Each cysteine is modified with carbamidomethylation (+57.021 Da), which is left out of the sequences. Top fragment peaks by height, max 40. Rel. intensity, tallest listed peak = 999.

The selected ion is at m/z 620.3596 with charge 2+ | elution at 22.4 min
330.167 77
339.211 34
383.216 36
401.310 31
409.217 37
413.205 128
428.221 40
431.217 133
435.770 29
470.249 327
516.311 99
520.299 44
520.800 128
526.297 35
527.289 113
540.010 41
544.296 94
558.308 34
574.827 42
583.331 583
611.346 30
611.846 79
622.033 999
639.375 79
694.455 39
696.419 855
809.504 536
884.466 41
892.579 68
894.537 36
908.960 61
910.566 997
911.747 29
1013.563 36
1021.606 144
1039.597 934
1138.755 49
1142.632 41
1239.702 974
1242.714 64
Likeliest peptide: TVETLILSAHR
Confidence: 0.99
Next best: none
PTMs: none | Chemical formula: C54H94N16O17 | Monoisotopic mass: 1238.6983 Da | Error: +5.1 ppm | Cleavages seen: 7 of 10 | Measured neutral mass: 1238.705 Da
Annotated peaks: precursor+ = 1239.702; y_9+ = 1039.597; y_6+ = 696.419; y_5+ = 583.331; y_7+ = 809.504; y_4+ = 470.249; b_4+ = 431.217; b_4-H2O+ = 413.205; b_5+ = 544.296; precursor-NH3++ = 611.846; b_6-H2O+ = 639.375; b_3+ = 330.167; y_9++ = 520.299; y_3+ = 383.216; b_5-H2O+ = 526.297; precursor-H2O++ = 611.346

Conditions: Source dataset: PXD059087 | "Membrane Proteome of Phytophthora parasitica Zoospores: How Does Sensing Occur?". Organism(s): Phytophthora nicotianae. Recorded for this sample: material: zoospore flagella membrane fraction; time: zoospore stage; medium: V8 liquid medium, then 2% water agar for 7 days, zoospores released in water; extract: membrane-enriched (Mem-PER), SDS-PAGE gel band in-gel tryptic digest. The enzyme used for digestion was trypsin. Measured on timsTOF Pro.